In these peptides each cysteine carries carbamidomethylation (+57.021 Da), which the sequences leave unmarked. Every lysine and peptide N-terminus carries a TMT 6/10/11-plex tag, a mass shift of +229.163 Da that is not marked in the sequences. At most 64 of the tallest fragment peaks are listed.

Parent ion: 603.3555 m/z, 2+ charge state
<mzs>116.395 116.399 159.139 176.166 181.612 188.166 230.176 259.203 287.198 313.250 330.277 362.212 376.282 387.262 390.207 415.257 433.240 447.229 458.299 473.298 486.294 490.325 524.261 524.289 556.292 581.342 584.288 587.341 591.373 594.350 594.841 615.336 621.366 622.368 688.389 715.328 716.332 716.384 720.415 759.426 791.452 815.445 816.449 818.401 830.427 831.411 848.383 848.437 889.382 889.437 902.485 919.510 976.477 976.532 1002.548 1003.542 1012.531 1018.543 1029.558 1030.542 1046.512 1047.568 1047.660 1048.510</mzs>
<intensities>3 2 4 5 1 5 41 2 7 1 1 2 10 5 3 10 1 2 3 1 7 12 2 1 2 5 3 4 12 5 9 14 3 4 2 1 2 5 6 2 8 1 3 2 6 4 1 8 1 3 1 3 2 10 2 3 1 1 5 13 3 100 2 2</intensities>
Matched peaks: y1 +K at 376.282 | y2 +N at 490.325 | y3 +T at 591.373 | y4 +E at 720.415 | y5 +A at 791.452 | y6 +Q at 919.510 | b1 +G at 287.198 | b2 +Q at 415.257 | b3 +A at 486.294 | b4 +E at 615.336 | b5 +T at 716.384 | b6 +N at 830.427 | y2-NH3 at 473.298 | y6-NH3 at 902.485 | a1 at 259.203 | a2 at 387.262 | a3 at 458.299 | a4 at 587.341 | a5 at 688.389 | prec-H2O²⁺ at 594.350 | prec-NH3²⁺ at 594.841
Interpretation: GQAETNK
P(correct): 99%
Formula: C45[13C]8H90N12[15N]2O17; Mass error: +12.2 ppm; Share of listed intensity explained: 33%; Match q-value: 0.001; Protein match: Aspartate-semialdehyde dehydrogenase (asd, P0A9R0); Position in protein: 245-251; Neutral mass: 1204.696 Da; Stretches of unproven order: none

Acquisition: Source organism: Escherichia coli. Sample conditions: strain: DH5-alpha; material: cell lysate digest; medium: LB broth. Digest: trypsin. MS2 spectra: HCD, acquired on Orbitrap Fusion.